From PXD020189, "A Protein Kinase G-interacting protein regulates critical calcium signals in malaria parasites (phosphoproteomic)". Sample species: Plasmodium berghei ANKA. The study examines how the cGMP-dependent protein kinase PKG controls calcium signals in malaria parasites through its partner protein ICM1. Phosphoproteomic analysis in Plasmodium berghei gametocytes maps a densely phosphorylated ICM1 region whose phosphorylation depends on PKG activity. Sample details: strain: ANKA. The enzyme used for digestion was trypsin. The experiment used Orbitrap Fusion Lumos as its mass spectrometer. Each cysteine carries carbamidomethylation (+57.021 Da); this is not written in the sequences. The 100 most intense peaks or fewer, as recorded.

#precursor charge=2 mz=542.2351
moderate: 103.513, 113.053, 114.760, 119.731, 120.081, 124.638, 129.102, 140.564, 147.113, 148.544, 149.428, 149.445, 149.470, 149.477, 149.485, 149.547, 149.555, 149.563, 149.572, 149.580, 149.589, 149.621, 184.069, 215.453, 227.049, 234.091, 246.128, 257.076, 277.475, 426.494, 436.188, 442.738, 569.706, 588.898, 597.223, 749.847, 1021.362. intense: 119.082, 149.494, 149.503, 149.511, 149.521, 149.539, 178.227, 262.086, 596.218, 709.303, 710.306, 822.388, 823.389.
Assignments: 147.113 -> y(1) +K | 436.188 -> y(3) +CE | 596.218 -> y(4) +C | 709.303 -> y(5) +L | 822.388 -> y(6) +I | 262.086 -> b(2) +TC | 129.102 -> y(1)-H2O | 234.091 -> a(2) | 597.223 -> y(4) M+1 | 710.306 -> y(5) M+1 | 823.389 -> y(6) M+1
Matches:
#1 TCILCCEK | 99%
Modifications: only the fixed ones | Calculated monoisotopic mass: 1082.4559 Da | Precursor error: -0.2 ppm | Bond coverage: 5 of 7 | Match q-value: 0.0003 | Protein's organism: Plasmodium berghei | Measured neutral mass: 1082.456 Da | Order not shown by the fragments: T1-C2, C6-E7